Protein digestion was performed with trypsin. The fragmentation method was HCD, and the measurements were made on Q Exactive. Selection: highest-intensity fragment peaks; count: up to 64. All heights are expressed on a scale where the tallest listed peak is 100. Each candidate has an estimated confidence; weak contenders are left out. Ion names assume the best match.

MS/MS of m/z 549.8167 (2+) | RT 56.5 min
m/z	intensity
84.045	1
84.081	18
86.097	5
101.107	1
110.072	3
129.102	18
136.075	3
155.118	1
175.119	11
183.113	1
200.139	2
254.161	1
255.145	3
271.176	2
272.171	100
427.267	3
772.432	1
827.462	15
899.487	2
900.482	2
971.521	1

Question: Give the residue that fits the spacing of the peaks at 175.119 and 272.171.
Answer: Between the peaks lies a gap of 97.052, matching proline (P), for which the residue mass is 97.053.

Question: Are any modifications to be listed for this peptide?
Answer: No.

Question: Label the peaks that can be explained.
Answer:
* 175.119 = y(1)
* 272.171 = y(2)
* 899.487 = y(9)
* 200.139 = b(2)
* 271.176 = b(3)
* 427.267 = b(5)
* 827.462 = b(9)
* 254.161 = y(2)-H2O
* 255.145 = y(2)-NH3
* 183.113 = b(2)-NH3
* 101.107 = a(1)
* 84.081 = imm(K-NH3)
* 86.097 = imm(L/I)

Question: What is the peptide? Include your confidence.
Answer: KAAGVTALDPR
P(correct): 0.99